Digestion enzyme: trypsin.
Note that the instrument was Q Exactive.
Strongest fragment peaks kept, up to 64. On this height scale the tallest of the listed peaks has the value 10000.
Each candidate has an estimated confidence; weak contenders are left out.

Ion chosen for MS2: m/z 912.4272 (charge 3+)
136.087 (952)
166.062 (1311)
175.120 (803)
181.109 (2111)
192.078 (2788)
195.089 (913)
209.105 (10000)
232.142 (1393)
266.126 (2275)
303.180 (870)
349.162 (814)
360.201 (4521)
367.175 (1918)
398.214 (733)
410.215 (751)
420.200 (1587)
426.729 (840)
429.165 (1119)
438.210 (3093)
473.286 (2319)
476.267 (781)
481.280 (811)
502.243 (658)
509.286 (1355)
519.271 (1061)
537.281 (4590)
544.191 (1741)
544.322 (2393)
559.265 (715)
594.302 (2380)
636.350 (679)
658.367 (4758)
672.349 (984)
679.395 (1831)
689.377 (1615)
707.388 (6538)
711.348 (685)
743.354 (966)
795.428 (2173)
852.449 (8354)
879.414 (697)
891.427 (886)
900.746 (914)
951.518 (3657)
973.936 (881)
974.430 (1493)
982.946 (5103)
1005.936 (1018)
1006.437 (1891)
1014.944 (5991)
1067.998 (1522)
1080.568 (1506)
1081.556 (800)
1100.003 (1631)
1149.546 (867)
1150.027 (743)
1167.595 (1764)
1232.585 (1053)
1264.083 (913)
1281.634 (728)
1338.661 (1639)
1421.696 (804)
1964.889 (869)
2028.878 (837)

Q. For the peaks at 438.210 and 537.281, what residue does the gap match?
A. The step is 99.071; valine (V) has residue mass 99.068 and matches it.

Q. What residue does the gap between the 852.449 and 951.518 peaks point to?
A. For a gap of 99.069, the match is valine (V), with residue mass 99.068.

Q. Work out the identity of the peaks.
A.
  175.120 y1
  181.109 a2
  195.089 internal HG
  209.105 b2
  232.142 y2
  266.126 b3
  303.180 y3
  349.162 b4-H2O
  360.201 y4
  367.175 b4
  398.214 y8²⁺
  410.215 a5
  420.200 b5-H2O
  426.729 y9²⁺
  429.165 internal PSED
  438.210 b5
  473.286 y5
  476.267 y10²⁺
  509.286 a6
  519.271 b6-H2O
  537.281 b6
  544.191 internal PSEDD
  544.322 y6
  559.265 b12-H2O²⁺
  594.302 b7
  658.367 y7
  679.395 a8
  689.377 b8-H2O
  707.388 b8
  711.348 y15-CH4SO²⁺
  743.354 y15²⁺
  795.428 y8
  852.449 y9
  951.518 y10
  982.946 y20-CH4SO²⁺
  1005.936 y20-H2O²⁺
  1006.437 y20-NH3²⁺
  1014.944 y20²⁺
  1067.998 y22-CH4SO²⁺
  1080.568 y11
  1100.003 y22²⁺
  1167.595 y12
  1264.083 y26²⁺
  1281.634 y13
  1338.661 y14
  1421.696 y15-CH4SO
  1964.889 y20-CH4SO
  2028.878 y20

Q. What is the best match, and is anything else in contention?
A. AHGTAVGLPSEDDM[Oxidation]GNSEVGHNALGAGR (prob. 99%)

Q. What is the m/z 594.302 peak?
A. mz=594.302; ion=b7; description=the first 7 residues (AHGTAVG), charge 1+

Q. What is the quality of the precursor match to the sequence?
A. Error in ppm: +8.5 (calculated m/z 912.4194).

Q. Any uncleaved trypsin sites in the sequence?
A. No.

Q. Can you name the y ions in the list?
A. y1, y2, y3, y4, y5, y6, y7, y8, y9, y10, y11, y12, y13, y14, y15, y20, y22 and y26.